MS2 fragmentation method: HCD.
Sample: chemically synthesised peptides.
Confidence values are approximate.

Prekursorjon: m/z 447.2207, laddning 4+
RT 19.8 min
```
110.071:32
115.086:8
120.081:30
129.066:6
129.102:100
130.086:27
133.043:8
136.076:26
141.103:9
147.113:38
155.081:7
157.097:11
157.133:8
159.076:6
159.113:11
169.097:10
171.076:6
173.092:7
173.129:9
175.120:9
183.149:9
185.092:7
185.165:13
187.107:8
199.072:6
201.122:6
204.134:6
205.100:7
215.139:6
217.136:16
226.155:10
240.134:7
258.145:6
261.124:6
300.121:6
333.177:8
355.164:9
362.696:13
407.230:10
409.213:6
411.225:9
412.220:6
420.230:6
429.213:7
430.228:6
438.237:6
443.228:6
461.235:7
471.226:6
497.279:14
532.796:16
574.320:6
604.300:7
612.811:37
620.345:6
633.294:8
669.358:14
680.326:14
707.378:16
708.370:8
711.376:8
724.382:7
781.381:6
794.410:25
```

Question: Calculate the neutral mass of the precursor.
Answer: Mass (neutral) 1784.854 Da, computed as (m/z − 1.00728) × 4.

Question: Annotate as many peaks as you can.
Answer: 110.07 immonium H, 129.10 y1-H2O, 130.09 y1-NH3, 133.04 immonium C(cam), 147.11 y1, 199.07 b2-H2O, 258.15 y2-H2O, 300.12 b3-H2O, 333.18 y3, 443.23 y4-H2O, 461.24 y4, 497.28 y9++, 532.80 y10++, 574.32 y5, 604.30 y11-NH3++, 612.81 y11++, 669.36 y12++, 711.38 y6

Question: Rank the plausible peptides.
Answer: ESTMIC(+57.02)AGPKHIQGEK
Reliability: 0.99